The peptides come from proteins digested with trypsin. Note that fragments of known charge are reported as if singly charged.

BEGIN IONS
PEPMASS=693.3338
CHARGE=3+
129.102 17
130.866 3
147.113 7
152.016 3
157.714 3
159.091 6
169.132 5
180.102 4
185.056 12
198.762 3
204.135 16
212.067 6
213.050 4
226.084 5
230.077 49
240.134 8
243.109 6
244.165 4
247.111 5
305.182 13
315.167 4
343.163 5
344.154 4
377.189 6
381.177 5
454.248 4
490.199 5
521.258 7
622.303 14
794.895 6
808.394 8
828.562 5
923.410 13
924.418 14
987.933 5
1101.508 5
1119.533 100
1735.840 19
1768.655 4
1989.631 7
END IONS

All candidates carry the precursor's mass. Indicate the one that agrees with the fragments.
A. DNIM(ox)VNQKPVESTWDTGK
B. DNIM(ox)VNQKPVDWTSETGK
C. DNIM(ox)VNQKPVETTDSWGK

B
The number of matched b and y ions is 10 for A, 13 for B and 9 for C.

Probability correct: 0.99
Annotation: 129.10 [y1-H2O], 147.11 [y1], 159.09 [immonium W], 204.14 [y2], 212.07 [b2-H2O], 213.05 [b2-NH3], 230.08 [b2], 243.11 [int(NQ)], 247.11 [int(M(ox)V)], 305.18 [y3], 315.17 [a3], 343.16 [b3], 490.20 [b4], 521.26 [y5], 622.30 [y6], 794.90 [y14^2+], 808.39 [y7], 923.41 [y8], 924.42 [y8 isotope], 1101.51 [y10-H2O], 1119.53 [y10], 1735.84 [y15]